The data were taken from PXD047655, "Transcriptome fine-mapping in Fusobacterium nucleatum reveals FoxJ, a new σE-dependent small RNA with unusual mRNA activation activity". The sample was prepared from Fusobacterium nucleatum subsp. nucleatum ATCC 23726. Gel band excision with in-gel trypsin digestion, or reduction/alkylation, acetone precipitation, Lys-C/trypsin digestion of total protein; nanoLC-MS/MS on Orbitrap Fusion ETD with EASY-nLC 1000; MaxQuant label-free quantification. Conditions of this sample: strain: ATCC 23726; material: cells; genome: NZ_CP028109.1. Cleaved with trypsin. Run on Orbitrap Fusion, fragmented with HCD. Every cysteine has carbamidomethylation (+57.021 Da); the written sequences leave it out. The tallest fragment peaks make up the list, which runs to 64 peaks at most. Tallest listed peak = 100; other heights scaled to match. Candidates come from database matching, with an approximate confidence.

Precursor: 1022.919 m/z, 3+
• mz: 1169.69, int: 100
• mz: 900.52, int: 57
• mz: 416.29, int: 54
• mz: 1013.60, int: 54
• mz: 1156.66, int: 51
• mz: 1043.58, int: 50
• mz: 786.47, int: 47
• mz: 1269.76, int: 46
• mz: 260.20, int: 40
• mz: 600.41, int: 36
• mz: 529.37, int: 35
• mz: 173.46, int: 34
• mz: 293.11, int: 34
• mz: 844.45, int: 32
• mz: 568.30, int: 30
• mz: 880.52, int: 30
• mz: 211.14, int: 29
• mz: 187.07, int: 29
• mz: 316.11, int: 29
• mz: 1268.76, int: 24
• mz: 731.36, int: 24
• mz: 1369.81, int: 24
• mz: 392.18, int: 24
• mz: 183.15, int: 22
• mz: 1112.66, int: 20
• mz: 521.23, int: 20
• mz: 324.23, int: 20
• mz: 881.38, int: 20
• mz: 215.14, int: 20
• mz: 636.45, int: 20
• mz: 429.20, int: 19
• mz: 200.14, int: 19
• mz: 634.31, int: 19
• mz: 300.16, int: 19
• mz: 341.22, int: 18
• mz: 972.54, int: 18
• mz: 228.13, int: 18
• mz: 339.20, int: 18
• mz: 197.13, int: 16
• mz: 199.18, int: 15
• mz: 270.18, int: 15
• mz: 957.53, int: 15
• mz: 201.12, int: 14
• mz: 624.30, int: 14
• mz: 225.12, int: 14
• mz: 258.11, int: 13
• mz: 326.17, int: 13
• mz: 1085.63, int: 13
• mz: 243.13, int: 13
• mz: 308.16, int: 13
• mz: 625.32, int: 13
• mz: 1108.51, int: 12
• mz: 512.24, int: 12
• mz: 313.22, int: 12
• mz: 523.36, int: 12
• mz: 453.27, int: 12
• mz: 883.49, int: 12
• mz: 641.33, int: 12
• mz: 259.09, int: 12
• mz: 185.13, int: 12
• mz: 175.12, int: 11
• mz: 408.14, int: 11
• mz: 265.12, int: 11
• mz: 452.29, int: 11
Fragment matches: 260.20 y2 +LK, 416.29 y4 +GV, 529.37 y5 +L, 600.41 y6 +A, 786.47 y8 +GE, 900.52 y9 +N, 1013.60 y10 +L, 1112.66 y11 +V, 1169.69 y12 +G, 1268.76 y13 +V, 1369.81 y14 +T, 185.13 b2 +LA, 313.22 b3 +K, 523.36 b5 +PI, 636.45 b6 +I, 880.52 b8 +ED, 1043.58 b9 +Y, 1156.66 b10 +I, 1269.76 b11 +I, 883.49 y9-NH3, 197.13 b4-NH3 2+, 183.15 PI-CO internal, 187.07 GE internal, 200.14 AK internal, 201.12 TV internal, 211.14 PI internal, 215.14 LT internal, 225.12 IE-H2O internal, 228.13 LN internal, 243.13 IE internal, 258.11 GEA internal, 259.09 EE internal, 270.18 GVL internal, 300.16 IGE internal, 316.11 GEE internal, 324.23 PII internal, 341.22 ALGV internal, 392.18 DYI internal, 408.14 EDY internal, 429.20 IGEE internal, 453.27 PIIE internal, 521.23 IEDY internal, 568.30 PIIED internal, 731.36 PIIEDY internal
Best match: LAKPIIEDYIIGEELTVGVLNGEALGVLK
Assignment confidence: confident
Other possibilities: none found
Modifications: none
Calculated mass: 3065.7264 Da
Bonds covered: 19 of 28
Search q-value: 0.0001
Protein match: D-alanine--D-alanine ligase (ddl, Q8RDQ4)